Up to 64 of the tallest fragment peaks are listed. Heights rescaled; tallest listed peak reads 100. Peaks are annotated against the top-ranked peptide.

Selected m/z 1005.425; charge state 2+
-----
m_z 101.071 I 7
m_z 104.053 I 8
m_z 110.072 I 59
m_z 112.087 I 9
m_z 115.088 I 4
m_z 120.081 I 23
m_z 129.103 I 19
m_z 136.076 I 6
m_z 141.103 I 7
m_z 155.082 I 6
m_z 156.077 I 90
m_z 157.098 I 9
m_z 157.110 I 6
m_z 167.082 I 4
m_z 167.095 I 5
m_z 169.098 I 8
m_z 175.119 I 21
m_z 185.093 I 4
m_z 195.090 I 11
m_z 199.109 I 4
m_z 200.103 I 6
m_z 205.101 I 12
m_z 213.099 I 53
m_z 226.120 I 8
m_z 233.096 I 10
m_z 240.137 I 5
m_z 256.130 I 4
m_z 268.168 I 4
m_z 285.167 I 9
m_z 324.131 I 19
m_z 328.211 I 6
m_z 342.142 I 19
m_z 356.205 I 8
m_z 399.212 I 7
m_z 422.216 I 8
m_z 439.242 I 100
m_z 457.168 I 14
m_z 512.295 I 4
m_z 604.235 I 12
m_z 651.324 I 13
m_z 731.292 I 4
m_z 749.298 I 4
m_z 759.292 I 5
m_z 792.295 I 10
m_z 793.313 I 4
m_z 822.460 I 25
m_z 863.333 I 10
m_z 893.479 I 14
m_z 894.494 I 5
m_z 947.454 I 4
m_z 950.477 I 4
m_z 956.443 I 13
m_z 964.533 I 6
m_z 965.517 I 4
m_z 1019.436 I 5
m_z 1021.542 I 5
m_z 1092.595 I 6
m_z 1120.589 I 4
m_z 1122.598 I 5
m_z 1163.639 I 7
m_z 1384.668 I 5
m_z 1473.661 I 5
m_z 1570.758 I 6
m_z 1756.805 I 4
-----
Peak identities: y1 = 156.077, y2 = 213.099, y3 = 342.142, y4 = 457.168, y5 = 604.235, y7 = 792.295, y8 = 863.333, y10 = 1019.436, b2 = 285.167, b3 = 356.205, b6 = 749.298, y3-H2O = 324.131, b4-H3PO4 = 439.242, b6-H3PO4 = 651.324, b6-H2O = 731.292, b9-H3PO4 = 950.477, b11-H3PO4 = 1120.589, b17-H3PO4 = 1756.805, a3 = 328.211, parent-H3PO4++ = 956.443, internal GV-CO = 129.103, internal GV = 157.098, internal QA = 200.103, imm(Q) = 101.071, imm(M) = 104.053, imm(H) = 110.072, imm(R-NH3) = 112.087, imm(F) = 120.081
Potential peptides:
* RQAT(ph)PDLEGVAGMFDEGH (prob. 99%)
PTMs: phosphorylation on T4; Elemental formula: C81H125N24O32PS; Calculated mass: 2008.8350 Da; Bond coverage: 11 of 17; From protein: Nuclear import and export protein Msn5 (NCU02387, Q7S4P7); Position in protein: 1259-1276; Protein's organism: Neurospora crassa

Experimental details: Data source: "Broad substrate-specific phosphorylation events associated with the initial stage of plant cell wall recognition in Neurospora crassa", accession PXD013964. The sample comes from Neurospora crassa. The sample: strain: FGSC 2489; genotype: wild type; medium: Vogel's salts, pre-grown on 2% sucrose; treatment: D-galacturonic acid + L-rhamnose; dose: 1 mM each; time: 2 minute; extract: IMAC phosphopeptide enrichment. Protein digestion was performed with trypsin. Measurements were performed with Q Exactive as the instrument.